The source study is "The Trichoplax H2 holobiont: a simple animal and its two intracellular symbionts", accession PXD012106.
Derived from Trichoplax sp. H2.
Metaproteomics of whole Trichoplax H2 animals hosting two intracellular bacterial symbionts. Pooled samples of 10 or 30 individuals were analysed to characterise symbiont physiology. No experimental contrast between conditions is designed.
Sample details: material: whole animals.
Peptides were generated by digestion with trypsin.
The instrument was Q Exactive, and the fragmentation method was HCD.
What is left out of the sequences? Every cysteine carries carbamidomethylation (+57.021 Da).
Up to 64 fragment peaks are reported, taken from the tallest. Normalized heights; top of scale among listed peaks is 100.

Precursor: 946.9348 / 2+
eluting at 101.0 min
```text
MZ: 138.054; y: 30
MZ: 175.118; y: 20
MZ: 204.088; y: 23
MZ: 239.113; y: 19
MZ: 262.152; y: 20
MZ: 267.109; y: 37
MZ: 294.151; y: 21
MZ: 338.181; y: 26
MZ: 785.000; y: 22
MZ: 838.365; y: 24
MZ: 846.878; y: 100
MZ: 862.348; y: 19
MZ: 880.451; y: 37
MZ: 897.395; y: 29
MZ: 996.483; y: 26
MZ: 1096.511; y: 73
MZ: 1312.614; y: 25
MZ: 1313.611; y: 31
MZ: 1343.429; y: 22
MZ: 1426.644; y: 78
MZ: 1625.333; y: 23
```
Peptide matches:
1. VTHENSETDAATEFVSR	firm, 99%
Molecular formula: C78H121N23O32
Error: +0.1 ppm
Bonds covered: 9 of 16
From protein: ADP-ribosylation/Crystallin J1 (TRIADDRAFT_61158, B3SA73)
Position in protein: 61-77
Observed mass: 1891.855 Da
Annotated peaks: y1+ (175.118), TH internal (239.113), y2+ (262.152), HE internal (267.109), b3+ (338.181), y15-NH3++ (838.365), y15++ (846.878), y8+ (880.451), y16++ (897.395), y10+ (1096.511), y12+ (1312.614), y12+ M+1 (1313.611), y13+ (1426.644)